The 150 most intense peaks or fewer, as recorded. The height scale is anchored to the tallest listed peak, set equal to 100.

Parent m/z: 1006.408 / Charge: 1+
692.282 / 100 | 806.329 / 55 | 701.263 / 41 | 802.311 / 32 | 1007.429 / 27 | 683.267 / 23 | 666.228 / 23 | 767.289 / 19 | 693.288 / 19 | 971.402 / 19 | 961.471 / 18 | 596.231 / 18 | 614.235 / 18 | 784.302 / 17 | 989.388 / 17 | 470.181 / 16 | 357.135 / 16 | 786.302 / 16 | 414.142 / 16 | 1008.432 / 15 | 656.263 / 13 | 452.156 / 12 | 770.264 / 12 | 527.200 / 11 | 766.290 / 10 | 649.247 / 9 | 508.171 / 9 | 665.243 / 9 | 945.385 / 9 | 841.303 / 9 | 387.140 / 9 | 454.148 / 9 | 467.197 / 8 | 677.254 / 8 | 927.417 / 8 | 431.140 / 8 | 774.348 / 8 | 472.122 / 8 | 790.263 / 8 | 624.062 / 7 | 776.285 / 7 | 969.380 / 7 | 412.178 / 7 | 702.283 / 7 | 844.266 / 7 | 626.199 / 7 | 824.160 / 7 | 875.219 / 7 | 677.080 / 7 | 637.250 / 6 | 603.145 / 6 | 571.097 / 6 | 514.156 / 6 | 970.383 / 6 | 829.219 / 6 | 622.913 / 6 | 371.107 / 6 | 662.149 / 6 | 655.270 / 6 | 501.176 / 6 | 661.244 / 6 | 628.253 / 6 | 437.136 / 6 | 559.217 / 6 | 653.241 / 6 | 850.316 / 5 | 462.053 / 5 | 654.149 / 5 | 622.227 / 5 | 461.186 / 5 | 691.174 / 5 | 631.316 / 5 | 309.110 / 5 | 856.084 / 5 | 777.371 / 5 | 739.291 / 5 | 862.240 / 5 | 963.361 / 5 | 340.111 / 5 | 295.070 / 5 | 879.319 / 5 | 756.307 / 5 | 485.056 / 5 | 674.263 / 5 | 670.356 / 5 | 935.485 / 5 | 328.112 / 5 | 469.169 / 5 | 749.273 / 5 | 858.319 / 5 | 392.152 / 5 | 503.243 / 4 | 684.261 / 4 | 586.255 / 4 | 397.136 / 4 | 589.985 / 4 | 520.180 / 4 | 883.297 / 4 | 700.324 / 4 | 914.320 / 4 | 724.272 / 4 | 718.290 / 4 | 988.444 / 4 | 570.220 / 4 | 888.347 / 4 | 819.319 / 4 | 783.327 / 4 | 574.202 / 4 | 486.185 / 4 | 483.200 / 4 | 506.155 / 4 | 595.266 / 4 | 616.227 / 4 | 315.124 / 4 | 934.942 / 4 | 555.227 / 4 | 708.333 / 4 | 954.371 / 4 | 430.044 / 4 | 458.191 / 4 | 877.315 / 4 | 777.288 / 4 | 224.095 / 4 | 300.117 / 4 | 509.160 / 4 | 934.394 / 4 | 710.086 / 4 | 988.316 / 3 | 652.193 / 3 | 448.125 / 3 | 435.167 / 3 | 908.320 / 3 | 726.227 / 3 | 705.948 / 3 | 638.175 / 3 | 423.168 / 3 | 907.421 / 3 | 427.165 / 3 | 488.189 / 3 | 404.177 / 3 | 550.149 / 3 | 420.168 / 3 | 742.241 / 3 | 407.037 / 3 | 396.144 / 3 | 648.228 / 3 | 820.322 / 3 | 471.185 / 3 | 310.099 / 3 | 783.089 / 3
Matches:
  AENPDSSTW	99%
Modifications: none
Formula: C42H59N11O18
Calculated mass: 1005.4040 Da
Matched intensity: 28%
Backbone bonds with an ion: 7 of 8
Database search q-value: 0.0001
Species: Homo sapiens
Neutral mass: 1005.401 Da
Order not shown by the fragments: A1-E2
Ion assignments: 692.282 -> y6 | 806.329 -> y7 +N | 315.124 -> b3 +AEN | 412.178 -> b4 +P | 527.200 -> b5 +D | 614.235 -> b6 +S | 701.263 -> b7 +S | 802.311 -> b8 +T | 674.263 -> y6-H2O | 596.231 -> b6-H2O | 784.302 -> b8-H2O | 300.117 -> internal PDS | 387.140 -> internal PDSS | 488.189 -> internal PDSST | 693.288 -> y6 iso1

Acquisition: Taxonomy: Homo sapiens. Experimental condition: material: pleural effusion cells; clinical group: epithelioid malignant pleural mesothelioma; extract: HLA class I peptides (W6/32 immunoprecipitation). The peptides were not produced by a protease digestion step. Which instrument? Bruker Daltonics timsTOF series.